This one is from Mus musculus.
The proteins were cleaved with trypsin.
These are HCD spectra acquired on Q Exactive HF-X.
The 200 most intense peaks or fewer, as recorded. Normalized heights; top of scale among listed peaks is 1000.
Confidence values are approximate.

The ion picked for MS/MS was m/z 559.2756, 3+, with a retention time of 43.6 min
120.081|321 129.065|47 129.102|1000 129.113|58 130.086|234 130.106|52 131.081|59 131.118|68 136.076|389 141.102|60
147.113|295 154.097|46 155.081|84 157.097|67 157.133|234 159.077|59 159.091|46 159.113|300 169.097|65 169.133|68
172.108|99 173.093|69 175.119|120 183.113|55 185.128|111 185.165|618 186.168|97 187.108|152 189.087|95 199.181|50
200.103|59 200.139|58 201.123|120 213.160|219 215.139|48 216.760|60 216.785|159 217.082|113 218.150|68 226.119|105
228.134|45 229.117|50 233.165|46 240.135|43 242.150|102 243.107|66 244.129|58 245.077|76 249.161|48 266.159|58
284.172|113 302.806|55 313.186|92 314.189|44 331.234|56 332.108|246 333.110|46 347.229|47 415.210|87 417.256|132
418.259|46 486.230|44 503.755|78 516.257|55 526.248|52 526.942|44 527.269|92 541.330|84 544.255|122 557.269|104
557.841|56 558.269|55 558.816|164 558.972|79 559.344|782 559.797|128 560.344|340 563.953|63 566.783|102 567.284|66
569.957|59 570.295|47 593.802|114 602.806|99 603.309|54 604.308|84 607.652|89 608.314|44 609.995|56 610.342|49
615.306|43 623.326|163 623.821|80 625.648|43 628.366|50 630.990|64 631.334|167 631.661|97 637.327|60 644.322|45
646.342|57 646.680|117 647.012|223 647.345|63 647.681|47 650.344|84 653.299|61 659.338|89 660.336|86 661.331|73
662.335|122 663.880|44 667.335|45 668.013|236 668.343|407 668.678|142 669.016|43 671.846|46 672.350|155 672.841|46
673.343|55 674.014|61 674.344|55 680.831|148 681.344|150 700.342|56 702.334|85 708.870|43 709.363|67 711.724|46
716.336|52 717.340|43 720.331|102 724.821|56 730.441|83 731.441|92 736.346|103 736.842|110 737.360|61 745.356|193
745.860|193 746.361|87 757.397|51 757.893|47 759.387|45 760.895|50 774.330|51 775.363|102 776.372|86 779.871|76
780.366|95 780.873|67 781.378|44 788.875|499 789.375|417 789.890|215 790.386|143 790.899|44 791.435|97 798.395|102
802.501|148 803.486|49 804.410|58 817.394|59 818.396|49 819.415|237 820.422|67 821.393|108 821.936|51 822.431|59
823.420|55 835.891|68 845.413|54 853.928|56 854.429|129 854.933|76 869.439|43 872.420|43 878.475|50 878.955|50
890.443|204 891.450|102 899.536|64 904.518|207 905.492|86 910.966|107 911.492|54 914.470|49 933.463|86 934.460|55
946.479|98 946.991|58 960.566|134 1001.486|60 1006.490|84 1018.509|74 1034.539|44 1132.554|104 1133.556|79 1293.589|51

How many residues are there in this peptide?
Length: 14 residues.

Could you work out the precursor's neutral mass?
The calculation (m/z − 1.00728) × 3 returns 1674.805 Da.

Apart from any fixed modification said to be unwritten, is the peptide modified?
No.

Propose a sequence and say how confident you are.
{"VSEDLNQAFKEMHK": "99%"}

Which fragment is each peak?
y1 = 147.113 | y2 = 284.172 | y3 = 415.210 | y5 = 672.350 | y6 = 819.415 | y7 = 890.443 | y8 = 1018.509 | y10^2+ = 623.326 | y11^2+ = 680.831 | y12^2+ = 745.356 | y13^2+ = 788.875 | b2 = 187.108 | b5 = 544.255 | b10 = 1132.554 | b10^2+ = 566.783 | y1-18 = 129.102 | y1-17 = 130.086 | y2-18 = 266.159 | y8-17 = 1001.486 | y12-18^2+ = 736.346 | y12-17^2+ = 736.842 | y13-18^2+ = 779.871 | y13-17^2+ = 780.366 | b2-18 = 169.097 | b5-18 = 526.248 | a2 = 159.113 | int. SED = 332.108 | immonium F = 120.081 | y1-18 isotope = 130.106 | int. SED isotope = 333.110 | b10^2+ isotope = 567.284 | y12^2+ isotope = 745.860 | y12^2+ 2nd isotope = 746.361 | y13-17^2+ isotope = 780.873 | y13-17^2+ 2nd isotope = 781.378 | y13^2+ isotope = 789.375 | y6 isotope = 820.422 | y7 isotope = 891.450 | b10 isotope = 1133.556

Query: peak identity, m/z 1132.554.
m/z 1132.554 is labelled b10, which refers to the first 10 residues (VSEDLNQAFK), charge 1+.

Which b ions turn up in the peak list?
b2, b5 and b10.

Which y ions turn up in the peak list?
y1, y2, y3, y5, y6, y7, y8, y10, y11, y12 and y13.

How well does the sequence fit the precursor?
Since the calculated m/z is 559.2751, the error works out to +0.8 ppm.